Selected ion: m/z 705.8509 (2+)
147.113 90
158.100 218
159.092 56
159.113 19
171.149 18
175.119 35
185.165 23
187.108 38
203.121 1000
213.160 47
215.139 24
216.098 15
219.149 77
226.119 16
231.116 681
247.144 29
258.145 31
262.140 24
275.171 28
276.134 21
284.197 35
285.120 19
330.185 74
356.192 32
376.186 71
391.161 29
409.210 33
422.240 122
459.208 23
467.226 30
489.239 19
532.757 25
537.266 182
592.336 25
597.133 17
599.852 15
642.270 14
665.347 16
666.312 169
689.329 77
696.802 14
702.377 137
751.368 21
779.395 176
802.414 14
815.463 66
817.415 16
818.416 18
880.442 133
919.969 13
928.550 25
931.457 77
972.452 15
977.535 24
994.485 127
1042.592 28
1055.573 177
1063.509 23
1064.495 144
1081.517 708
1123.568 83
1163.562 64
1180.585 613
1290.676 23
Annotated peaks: y_1 +K at 147.11; y_2 +Q at 275.17; y_3 +F at 422.24; y_4 +D at 537.27; y_5 +E at 666.31; y_6 +L at 779.40; y_7 +T at 880.44; y_8 +N at 994.49; y_9 +S at 1081.52; y_10 +V at 1180.59; b_2 +MV at 231.12; b_3 +V at 330.19; y_2-NH3 at 258.15; y_9-H2O at 1063.51; y_9-NH3 at 1064.50; y_10-NH3 at 1163.56; a_2 at 203.12; int(VS-CO) at 159.11; int(VS) at 187.11; int(TL) at 215.14; int(NT) at 216.10; int(FQ) at 276.13; int(DFQ) at 391.16; int(TLED) at 459.21
Likeliest peptide: MVVSNTLEDFQK
Reliability: secure, 99%
Other possibilities: none in contention
Modifications: none | Error: +0.8 ppm | Intensity explained: 72% | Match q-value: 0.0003 | From protein: Bifunctional glutamate/proline--tRNA ligase (Eprs1, Q8CGC7) | Observed mass: 1409.687 Da | Specificity: one end was not made by the enzyme

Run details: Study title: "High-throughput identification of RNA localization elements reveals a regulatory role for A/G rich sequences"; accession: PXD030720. Taxonomy: Mus musculus. Recorded for this sample: material: RNA pull-down eluate from differentiated neuronal cell lysate; extract: desthiobiotinylated RNA affinity purification. The sample was digested using trypsin. The mass spectrometer was Q Exactive HF. Fragment m/z values are singly charged equivalents where a charge could be assigned, and as recorded otherwise.